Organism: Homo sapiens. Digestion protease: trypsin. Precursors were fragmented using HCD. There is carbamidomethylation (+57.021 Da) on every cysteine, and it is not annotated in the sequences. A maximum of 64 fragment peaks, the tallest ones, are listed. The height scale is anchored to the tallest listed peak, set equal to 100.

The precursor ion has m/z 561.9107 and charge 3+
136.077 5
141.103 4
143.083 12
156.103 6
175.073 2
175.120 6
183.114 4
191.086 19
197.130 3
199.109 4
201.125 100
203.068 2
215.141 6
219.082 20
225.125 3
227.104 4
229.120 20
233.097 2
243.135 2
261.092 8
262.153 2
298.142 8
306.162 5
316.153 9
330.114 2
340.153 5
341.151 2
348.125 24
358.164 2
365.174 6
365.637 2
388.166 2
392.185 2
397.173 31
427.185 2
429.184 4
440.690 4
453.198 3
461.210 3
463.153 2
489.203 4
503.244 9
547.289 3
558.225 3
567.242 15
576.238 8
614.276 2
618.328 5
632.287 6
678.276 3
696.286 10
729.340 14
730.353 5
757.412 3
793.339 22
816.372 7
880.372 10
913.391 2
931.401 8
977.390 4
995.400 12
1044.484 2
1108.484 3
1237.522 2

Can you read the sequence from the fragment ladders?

The precursor has m/z 561.9107 and charge 3+, which gives a neutral mass of 1682.710 Da.

y ladder (C-terminus first), start = water + proton (19.018):
y1 175.120: +156.102 = R
y2 306.162: +131.042 = M
y3 453.198: +147.036 = M(+15.99)
y4 567.242: +114.044 = N
y5 696.286: +129.044 = E
y6 793.339: +97.053 = P
y7 880.372: +87.033 = S
y8 995.400: +115.028 = D
y9 1108.484: +113.084 = L/I
y10 1237.522: +129.038 = E
The gap from the last y ion to the whole peptide (MH+) is 446.20, which corresponds to an unassigned stretch

b series, read from the N-terminus, starting from a proton (1.007):
b2 229.120: +228.113 = perhaps D + L/I, or E + V, or M + P (order unknown)
b3 316.153: +87.033 = S
b5 576.238: +260.085 = perhaps E + M (order unknown)

Given the precursor mass, the b ion at 316.153 and the y ion at 1237.522 break bonds that are 131.05 apart: M

The steps fix [gap 228.113]SMELDSPENM(ox)MR, where a mass stands for residues that they leave open. Read L as L or I.

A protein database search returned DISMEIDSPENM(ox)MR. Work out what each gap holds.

Gap 228.113 -> DI (228.111)
Peptide mass: 1682.695 Da (calculated).

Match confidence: 0.90
Competing matches: DISMEIDSPENMM(ox)R (0.05)
Marked peaks (first sequence):
mz,ion
201.125,a2
397.173,y6 2+
348.125,int SME
793.339,y6
229.120,b2
219.082,int SM
191.086,int SM-CO
567.242,y4
729.340,y6-CH4SO
995.400,y8
880.372,y7
696.286,y5
316.153,b3
503.244,y4-CH4SO
298.142,b3-H2O
576.238,b5
261.092,int ME
931.401,y8-CH4SO
816.372,y7-CH4SO
632.287,y5-CH4SO
175.120,y1
215.141,int EI-CO
365.174,y6-CH4SO 2+
306.162,y2
340.153,int EID-H2O
440.690,y7 2+
227.104,y3 2+
489.203,y8-H2O 2+
429.184,b4-H2O
977.390,y8-H2O
453.198,y3
1108.484,y9
558.225,b5-H2O
461.210,int ISME
225.125,int EI-H2O
678.276,y5-H2O
358.164,int EID
203.068,int DS
233.097,int ME-CO
243.135,int EI
1044.484,y9-CH4SO
388.166,y6-H2O 2+
175.073,int DS-CO
341.151,int PEN
330.114,int SME-H2O
1237.522,y10